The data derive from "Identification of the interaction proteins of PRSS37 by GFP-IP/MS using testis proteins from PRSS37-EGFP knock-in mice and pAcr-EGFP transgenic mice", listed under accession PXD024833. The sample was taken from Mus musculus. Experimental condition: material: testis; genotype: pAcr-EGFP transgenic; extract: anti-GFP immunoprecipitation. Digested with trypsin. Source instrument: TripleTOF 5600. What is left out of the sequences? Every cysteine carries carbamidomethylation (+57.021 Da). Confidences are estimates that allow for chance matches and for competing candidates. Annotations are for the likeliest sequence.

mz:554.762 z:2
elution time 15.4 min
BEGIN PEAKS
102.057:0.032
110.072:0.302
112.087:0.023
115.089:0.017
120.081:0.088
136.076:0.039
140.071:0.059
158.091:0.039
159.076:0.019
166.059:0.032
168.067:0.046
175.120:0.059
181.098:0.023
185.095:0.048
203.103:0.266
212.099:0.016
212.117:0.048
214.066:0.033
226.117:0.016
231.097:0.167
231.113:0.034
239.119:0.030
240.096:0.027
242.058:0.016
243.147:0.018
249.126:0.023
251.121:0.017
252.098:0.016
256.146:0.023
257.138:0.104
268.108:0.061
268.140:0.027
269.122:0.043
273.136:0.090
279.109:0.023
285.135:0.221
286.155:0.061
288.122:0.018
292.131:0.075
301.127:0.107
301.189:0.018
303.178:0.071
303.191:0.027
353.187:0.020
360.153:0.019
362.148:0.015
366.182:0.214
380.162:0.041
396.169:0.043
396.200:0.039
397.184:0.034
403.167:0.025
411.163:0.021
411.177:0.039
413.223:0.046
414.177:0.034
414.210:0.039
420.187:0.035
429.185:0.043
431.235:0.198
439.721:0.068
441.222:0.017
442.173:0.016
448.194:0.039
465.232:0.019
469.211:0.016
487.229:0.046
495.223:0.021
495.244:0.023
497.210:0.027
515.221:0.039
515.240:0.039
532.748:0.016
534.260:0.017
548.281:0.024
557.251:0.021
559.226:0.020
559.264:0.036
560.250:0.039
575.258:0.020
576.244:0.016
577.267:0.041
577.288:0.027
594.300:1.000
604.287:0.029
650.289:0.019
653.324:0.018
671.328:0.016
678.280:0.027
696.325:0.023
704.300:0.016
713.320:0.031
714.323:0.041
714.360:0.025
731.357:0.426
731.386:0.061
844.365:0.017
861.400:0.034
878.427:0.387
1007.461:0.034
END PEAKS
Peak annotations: 175.120 -> y1 +R; 303.178 -> y2 +Q; 431.235 -> y3 +Q; 594.300 -> y4 +Y; 731.357 -> y5 +H; 366.182 -> y5^2+; 878.427 -> y6 +F; 439.721 -> y6^2+; 1007.461 -> y7 +E; 231.097 -> b2 +TE; 515.221 -> b4 +FH; 678.280 -> b5 +Y; 158.091 -> y1-NH3; 286.155 -> y2-NH3; 413.223 -> y3-H2O; 414.210 -> y3-NH3; 577.267 -> y4-NH3; 714.323 -> y5-NH3; 861.400 -> y6-NH3; 495.223 -> y7-H2O^2+; 360.153 -> b3-H2O; 497.210 -> b4-H2O; 203.103 -> a2; 487.229 -> a4; 650.289 -> a5; 257.138 -> internal-FH-CO; 273.136 -> internal-HY-CO; 285.135 -> internal-FH; 292.131 -> internal-YQ; 301.127 -> internal-HY; 396.169 -> internal-EFH-H2O; 414.177 -> internal-EFH; 420.187 -> internal-YQQ; 429.185 -> internal-HYQ; 448.194 -> internal-FHY; 110.072 -> imm(H); 112.087 -> imm(R-NH3); 120.081 -> imm(F); 136.076 -> imm(Y)
Best match: TEFHYQQR, high, 99%
Elemental formula: C49H69N15O15; Calculated mass: 1107.5098 Da; Backbone bonds with an ion: 7 of 7; Source protein: Coiled-coil domain-containing protein 40 (Ccdc40, Q8BI79); Protein's organism: Mus musculus